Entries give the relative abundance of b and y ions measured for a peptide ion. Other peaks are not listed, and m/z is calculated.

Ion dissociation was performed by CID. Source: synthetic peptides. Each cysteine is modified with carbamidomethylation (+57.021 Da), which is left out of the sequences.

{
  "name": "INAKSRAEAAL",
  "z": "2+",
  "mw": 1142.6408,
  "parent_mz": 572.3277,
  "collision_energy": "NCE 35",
  "peaks": [[203.139,3,"y2"],[228.134,25,"b2"],[299.171,13,"b3"],[371.222,1,"b7²⁺"],[423.246,6,"y8²⁺"],[427.266,8,"b4"],[435.743,22,"b8²⁺"],[458.764,36,"y9²⁺"],[471.262,35,"b9²⁺"],[506.780,74,"b10²⁺"],[514.298,4,"b5"],[515.786,100,"y10²⁺"],[630.357,8,"y6"],[670.399,6,"b6"],[717.389,47,"y7"],[741.437,5,"b7"],[845.484,26,"y8"],[870.479,9,"b8"],[916.521,29,"y9"],[941.516,8,"b9"],[1012.553,5,"b10"],[1030.564,3,"y10"]]
}

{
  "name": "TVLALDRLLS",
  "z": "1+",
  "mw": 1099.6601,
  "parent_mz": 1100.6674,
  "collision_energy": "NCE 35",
  "peaks": [[385.245,2,"b4"],[488.319,42,"y4"],[498.329,3,"b5"],[603.346,3,"y5"],[613.356,2,"b6"],[716.430,3,"y6"],[769.457,29,"b7"],[787.467,5,"y7"],[882.541,35,"b8"],[900.551,5,"y8"],[995.625,100,"b9"],[999.620,2,"y9"]]
}

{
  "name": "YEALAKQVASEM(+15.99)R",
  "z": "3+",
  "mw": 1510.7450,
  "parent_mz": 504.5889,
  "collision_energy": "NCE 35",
  "peaks": [[269.618,3,"y4²⁺"],[293.113,30,"b2"],[305.137,5,"y5²⁺"],[322.154,4,"y2"],[354.671,2,"y6²⁺"],[364.150,9,"b3"],[402.716,5,"b7²⁺"],[418.700,4,"y7²⁺"],[451.197,4,"y3"],[452.250,13,"b8²⁺"],[477.234,6,"b4"],[482.748,7,"y8²⁺"],[487.769,17,"b9²⁺"],[518.266,22,"y9²⁺"],[531.285,2,"b10²⁺"],[538.229,31,"y4"],[548.271,5,"b5"],[574.808,23,"y10²⁺"],[609.266,21,"y5"],[610.327,100,"y11²⁺"],[674.848,12,"y12²⁺"],[676.366,6,"b6"],[708.334,5,"y6"],[804.425,5,"b7"],[836.393,2,"y7"],[903.493,4,"b8"],[974.531,1,"b9"]]
}

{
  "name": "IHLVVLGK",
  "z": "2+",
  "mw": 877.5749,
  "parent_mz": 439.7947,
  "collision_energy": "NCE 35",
  "peaks": [[204.134,3,"y2"],[251.150,50,"b2"],[317.218,4,"y3"],[364.234,17,"b3"],[383.253,74,"y7²⁺"],[416.287,5,"y4"],[463.303,3,"b4"],[515.355,18,"y5"],[562.371,3,"b5"],[628.439,100,"y6"],[675.455,6,"b6"],[732.477,3,"b7"],[765.498,3,"y7"]]
}

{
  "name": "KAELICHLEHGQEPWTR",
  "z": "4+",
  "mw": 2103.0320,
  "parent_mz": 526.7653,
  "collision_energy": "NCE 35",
  "peaks": [[175.119,2,"y1"],[276.167,4,"y2"],[280.153,22,"y4²⁺"],[380.512,2,"y9³⁺"],[411.213,4,"b10³⁺"],[418.207,4,"y10³⁺"],[426.723,6,"b7²⁺"],[430.220,8,"b11³⁺"],[437.214,4,"y7²⁺"],[442.266,3,"b4"],[462.246,11,"y3"],[463.893,13,"y11³⁺"],[472.907,25,"b12³⁺"],[483.266,5,"b8²⁺"],[505.744,8,"y8²⁺"],[515.921,48,"b13³⁺"],[517.237,9,"y12³⁺"],[547.787,3,"b9²⁺"],[548.272,6,"b14³⁺"],[555.350,9,"b5"],[559.299,65,"y4"],[570.265,3,"y9²⁺"],[592.626,19,"y14³⁺"],[610.298,2,"b15³⁺"],[616.316,19,"b10²⁺"],[626.807,8,"y10²⁺"],[635.641,21,"y15³⁺"],[643.981,2,"b16³⁺"],[644.827,12,"b11²⁺"],[659.320,100,"y16³⁺"],[688.341,17,"y5"],[695.337,13,"y11²⁺"],[708.856,14,"b12²⁺"],[715.381,3,"b6"],[773.378,20,"b13²⁺"],[775.352,14,"y12²⁺"],[816.400,2,"y6"],[831.894,4,"y13²⁺"],[852.440,1,"b7"],[873.421,3,"y7"],[888.436,4,"y14²⁺"]]
}

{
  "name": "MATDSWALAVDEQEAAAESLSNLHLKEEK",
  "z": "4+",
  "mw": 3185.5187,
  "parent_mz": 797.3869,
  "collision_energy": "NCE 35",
  "peaks": [[419.159,1,"b4"],[476.256,1,"y12³⁺"],[506.192,1,"b5"],[549.301,2,"y9²⁺"],[632.994,4,"y17³⁺"],[649.359,5,"y11²⁺"],[676.008,4,"y18³⁺"],[692.271,4,"b6"],[713.880,6,"y12²⁺"],[714.350,17,"y19³⁺"],[747.373,25,"y20³⁺"],[749.399,12,"y13²⁺"],[763.308,13,"b7"],[771.052,21,"y21³⁺"],[783.436,4,"y6"],[784.918,21,"y14²⁺"],[808.747,4,"y22³⁺"],[820.436,24,"y15²⁺"],[832.426,7,"y23³⁺"],[876.392,17,"b8"],[884.957,24,"y16²⁺"],[894.452,5,"y24³⁺"],[896.520,1,"y7"],[923.463,3,"y25³⁺"],[947.429,20,"b9"],[948.987,25,"y17²⁺"],[961.805,3,"y26³⁺"],[995.488,22,"y27³⁺"],[1013.508,20,"y18²⁺"],[1014.145,9,"b28³⁺"],[1019.167,5,"y28³⁺"],[1046.498,6,"b10"],[1071.021,100,"y19²⁺"],[1120.556,60,"y20²⁺"],[1156.074,35,"y21²⁺"],[1161.525,2,"b11"],[1212.616,5,"y22²⁺"],[1248.135,2,"y23²⁺"]]
}

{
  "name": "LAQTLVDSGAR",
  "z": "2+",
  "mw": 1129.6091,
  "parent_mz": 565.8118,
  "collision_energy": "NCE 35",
  "peaks": [[175.119,2,"y1"],[185.128,2,"b2"],[246.156,1,"y2"],[303.178,7,"y3"],[313.187,7,"b3"],[390.210,12,"y4"],[414.235,8,"b4"],[473.751,36,"y9²⁺"],[505.237,33,"y5"],[509.270,24,"y10²⁺"],[527.319,53,"b5"],[604.305,100,"y6"],[626.387,18,"b6"],[717.389,15,"y7"],[741.414,6,"b7"],[818.437,26,"y8"],[828.446,5,"b8"],[885.468,1,"b9"],[946.495,5,"y9"],[956.505,2,"b10"],[1017.532,1,"y10"]]
}

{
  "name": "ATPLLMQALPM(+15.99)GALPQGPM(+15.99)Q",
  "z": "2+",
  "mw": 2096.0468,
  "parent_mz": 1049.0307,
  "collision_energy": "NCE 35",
  "peaks": [[391.165,2,"y3"],[448.186,5,"y4"],[496.313,1,"b5"],[627.353,2,"b6"],[673.297,59,"y6"],[755.412,2,"b7"],[786.381,14,"y7"],[826.449,7,"b8"],[857.419,4,"y8"],[914.440,4,"y9"],[939.533,55,"b9"],[1036.586,1,"b10"],[1158.528,100,"y11"],[1183.621,3,"b11"],[1240.643,2,"b12"],[1271.612,11,"y12"],[1311.680,15,"b13"],[1342.649,4,"y13"],[1424.764,58,"b14"],[1470.708,4,"y14"],[1521.817,1,"b15"],[1601.748,2,"y15"],[1649.875,6,"b16"],[1706.897,1,"b17"],[1714.833,2,"y16"]]
}

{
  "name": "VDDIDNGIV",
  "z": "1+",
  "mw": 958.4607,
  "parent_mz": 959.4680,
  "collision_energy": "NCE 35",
  "peaks": [[443.214,1,"b4"],[517.262,2,"y5"],[558.241,5,"b5"],[630.346,1,"y6"],[672.284,4,"b6"],[729.305,9,"b7"],[842.389,100,"b8"],[860.400,2,"y8"]]
}

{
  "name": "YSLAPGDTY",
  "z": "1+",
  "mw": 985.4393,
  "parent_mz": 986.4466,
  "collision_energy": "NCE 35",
  "peaks": [[435.224,2,"b4"],[552.230,100,"y5"],[623.267,14,"y6"],[704.325,5,"b7"],[736.351,2,"y7"],[805.373,10,"b8"]]
}

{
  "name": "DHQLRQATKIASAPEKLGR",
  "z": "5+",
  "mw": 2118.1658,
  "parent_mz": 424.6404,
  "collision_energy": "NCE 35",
  "peaks": [[173.116,6,"y3²⁺"],[175.119,6,"y1"],[201.459,2,"y5³⁺"],[232.140,11,"y2"],[237.163,6,"y4²⁺"],[253.093,15,"b2"],[286.500,4,"y8³⁺"],[310.179,6,"y9³⁺"],[325.672,4,"b5²⁺"],[345.224,31,"y3"],[347.873,26,"y10³⁺"],[350.211,28,"y6²⁺"],[360.197,6,"b9³⁺"],[381.152,6,"b3"],[385.730,15,"y7²⁺"],[389.701,7,"b6²⁺"],[397.891,43,"b10³⁺"],[429.246,13,"y8²⁺"],[447.933,39,"y13³⁺"],[450.581,7,"b12³⁺"],[464.764,100,"y9²⁺"],[473.319,22,"y4"],[474.260,13,"b13³⁺"],[475.744,22,"b8²⁺"],[490.619,22,"y14³⁺"],[494.236,4,"b4"],[506.611,9,"b14³⁺"],[521.306,30,"y10²⁺"],[539.791,33,"b9²⁺"],[542.653,6,"y15³⁺"],[549.625,15,"b15³⁺"],[580.348,6,"y16³⁺"],[585.354,6,"y11²⁺"],[592.323,4,"b16³⁺"],[596.333,4,"b10²⁺"],[602.362,6,"y5"],[699.415,9,"y6"],[710.886,7,"b13²⁺"],[823.934,4,"b15²⁺"],[950.480,4,"b8"]]
}